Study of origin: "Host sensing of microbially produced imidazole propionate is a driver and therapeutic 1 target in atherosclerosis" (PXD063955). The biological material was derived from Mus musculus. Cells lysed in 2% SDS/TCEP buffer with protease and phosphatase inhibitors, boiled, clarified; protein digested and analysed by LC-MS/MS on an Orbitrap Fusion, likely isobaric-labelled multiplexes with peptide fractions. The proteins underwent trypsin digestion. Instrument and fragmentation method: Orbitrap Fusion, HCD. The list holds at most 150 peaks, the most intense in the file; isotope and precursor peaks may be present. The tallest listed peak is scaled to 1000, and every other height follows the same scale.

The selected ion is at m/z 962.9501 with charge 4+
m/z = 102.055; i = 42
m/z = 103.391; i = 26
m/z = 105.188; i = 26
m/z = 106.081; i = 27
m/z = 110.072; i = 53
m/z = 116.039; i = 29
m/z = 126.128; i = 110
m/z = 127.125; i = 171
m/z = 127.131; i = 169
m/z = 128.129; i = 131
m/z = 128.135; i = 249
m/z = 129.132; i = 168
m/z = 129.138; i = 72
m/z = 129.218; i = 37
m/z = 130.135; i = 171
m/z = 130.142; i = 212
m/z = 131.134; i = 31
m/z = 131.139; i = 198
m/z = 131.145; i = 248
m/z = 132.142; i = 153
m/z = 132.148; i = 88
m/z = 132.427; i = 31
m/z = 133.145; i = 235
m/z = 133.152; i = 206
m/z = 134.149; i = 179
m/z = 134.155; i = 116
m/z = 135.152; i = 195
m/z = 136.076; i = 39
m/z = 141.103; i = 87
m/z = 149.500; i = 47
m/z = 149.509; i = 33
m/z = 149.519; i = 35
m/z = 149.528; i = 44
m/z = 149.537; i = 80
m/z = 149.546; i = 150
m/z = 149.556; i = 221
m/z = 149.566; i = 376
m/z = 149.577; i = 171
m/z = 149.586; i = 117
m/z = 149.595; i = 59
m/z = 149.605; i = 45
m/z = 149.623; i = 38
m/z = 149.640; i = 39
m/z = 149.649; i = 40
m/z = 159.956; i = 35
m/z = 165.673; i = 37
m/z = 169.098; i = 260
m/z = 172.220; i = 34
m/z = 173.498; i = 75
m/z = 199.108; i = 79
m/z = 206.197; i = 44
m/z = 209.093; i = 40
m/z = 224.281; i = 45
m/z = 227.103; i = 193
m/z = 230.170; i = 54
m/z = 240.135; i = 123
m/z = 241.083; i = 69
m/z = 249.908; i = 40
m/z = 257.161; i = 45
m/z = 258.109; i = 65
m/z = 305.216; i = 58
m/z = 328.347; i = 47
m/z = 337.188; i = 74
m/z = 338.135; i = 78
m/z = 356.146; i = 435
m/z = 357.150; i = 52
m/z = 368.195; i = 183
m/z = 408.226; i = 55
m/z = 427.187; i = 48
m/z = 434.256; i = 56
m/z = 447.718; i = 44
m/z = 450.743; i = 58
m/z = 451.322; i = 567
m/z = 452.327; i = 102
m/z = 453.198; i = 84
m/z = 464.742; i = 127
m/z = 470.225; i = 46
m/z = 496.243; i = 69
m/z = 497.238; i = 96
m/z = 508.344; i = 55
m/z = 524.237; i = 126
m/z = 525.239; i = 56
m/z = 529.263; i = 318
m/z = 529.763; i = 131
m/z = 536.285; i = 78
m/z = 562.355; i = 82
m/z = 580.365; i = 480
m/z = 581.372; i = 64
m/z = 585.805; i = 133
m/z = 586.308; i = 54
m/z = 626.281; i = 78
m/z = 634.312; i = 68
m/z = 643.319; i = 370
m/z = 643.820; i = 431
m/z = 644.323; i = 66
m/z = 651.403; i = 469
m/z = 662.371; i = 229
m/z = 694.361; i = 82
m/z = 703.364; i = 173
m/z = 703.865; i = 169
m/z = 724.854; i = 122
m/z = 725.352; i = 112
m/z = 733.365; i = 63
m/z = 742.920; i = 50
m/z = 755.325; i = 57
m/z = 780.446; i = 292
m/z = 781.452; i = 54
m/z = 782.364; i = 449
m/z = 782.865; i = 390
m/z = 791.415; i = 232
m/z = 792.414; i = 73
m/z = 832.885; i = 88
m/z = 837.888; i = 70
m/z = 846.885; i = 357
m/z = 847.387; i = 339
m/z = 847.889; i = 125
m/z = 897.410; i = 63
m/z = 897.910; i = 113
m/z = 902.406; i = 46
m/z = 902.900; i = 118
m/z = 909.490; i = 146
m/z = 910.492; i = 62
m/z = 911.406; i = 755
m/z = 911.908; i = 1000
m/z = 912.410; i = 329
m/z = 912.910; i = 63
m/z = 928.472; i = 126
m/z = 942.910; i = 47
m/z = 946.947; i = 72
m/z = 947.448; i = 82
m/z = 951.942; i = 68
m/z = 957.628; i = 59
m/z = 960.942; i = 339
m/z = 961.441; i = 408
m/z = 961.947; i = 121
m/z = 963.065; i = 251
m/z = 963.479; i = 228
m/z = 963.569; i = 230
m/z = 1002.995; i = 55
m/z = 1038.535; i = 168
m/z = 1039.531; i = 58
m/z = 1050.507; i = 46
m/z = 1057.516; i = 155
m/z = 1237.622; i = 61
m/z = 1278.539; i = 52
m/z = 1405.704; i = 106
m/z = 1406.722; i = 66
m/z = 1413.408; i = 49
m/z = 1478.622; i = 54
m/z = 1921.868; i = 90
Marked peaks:
b(12) 2+ 13C: 911.908
b(12) 2+: 911.406
y(1): 451.322
y(2): 580.365
y(3): 651.403
b(10) 2+: 782.364
int(PEE): 356.146
b(8) 2+ 13C: 643.820
b(13) 2+ 13C: 961.441
b(10) 2+ 13C: 782.865
b(8) 2+: 643.319
b(11) 2+: 846.885
b(11) 2+ 13C: 847.387
b(13) 2+: 960.942
b(12) 2+ 13C2: 912.410
b(6) 2+: 529.263
y(4): 780.446
int(PA): 169.098
reporter ion: 128.135
reporter ion: 131.145
reporter ion: 133.145
b(4): 791.415
b(3): 662.371
reporter ion: 130.142
reporter ion: 133.152
reporter ion: 131.139
reporter ion: 135.152
int(PE): 227.103
int(PAAQ): 368.195
reporter ion: 134.149
y(10) 2+: 703.364
reporter ion: 127.125
reporter ion: 130.135
reporter ion: 127.131
y(10) 2+ 13C: 703.865
reporter ion: 129.132
y(6): 1038.535
b(6): 1057.516
reporter ion: 132.142
y(5): 909.490
b(7) 2+: 585.805
reporter ion: 128.129
b(6) 2+ 13C: 529.763
b(5) 2+: 464.742
b(5): 928.472
int(PEEPA): 524.237
b(11) 2+ 13C2: 847.889
int(APA): 240.135
b(9) 2+: 724.854
b(13) 2+ 13C2: 961.947
reporter ion: 134.155
b(9) 2+ 13C: 725.352
reporter ion: 126.128
y(1) 13C: 452.327
int(PAAQE): 497.238
reporter ion: 132.148
int(PA-CO): 141.103
int(PEEP): 453.198
y(2)-H2O: 562.355
y(10)-H2O 2+: 694.361
int(PE-CO): 199.108
int(PEE-H2O): 338.135
int(PAPAAQ): 536.285
int(PAAQEE): 626.281
int(PAPA): 337.188
b(4) 13C: 792.414
reporter ion: 129.138
b(11)-H2O 2+: 837.888
b(8)-H2O 2+: 634.312
b(13)-H2O 2+: 951.942
b(8) 2+ 13C2: 644.323
int(QE): 258.109
y(2) 13C: 581.372
b(12) 2+ 13C3: 912.910
y(5) 13C: 910.492
y(8): 1237.622
tag ion: 305.216
y(6) 13C: 1039.531
b(1): 434.256
int(PEEPA) 13C: 525.239
int(PAPAA): 408.226
y(4) 13C: 781.452
b(7) 2+ 13C: 586.308
H immonium: 110.072
int(PEE) 13C: 357.150
int(EEPA): 427.187
b(12)-H2O 2+: 902.406
E immonium: 102.055
int(PE-H2O): 209.093
Y immonium: 136.076
reporter ion: 131.134
Putative peptide: [TMTpro]-ELDEHELDYDEEVPEEPAPAAQEEEAEK[TMTpro] (confidence 90%)
Modified residues: a TMTpro tag on the N-terminus and a TMTpro tag on K28
Monoisotopic mass: 3847.7933 Da
Error: -5.7 ppm
Source protein: Zinc finger CCCH domain-containing protein 18 (Zc3h18, Q0P678)
Location: 118-145
Organism: Mus musculus
Neutral mass: 3847.771 Da
Order taken from the database: L2-D3, P14-A18, P19-A20, A21-Q22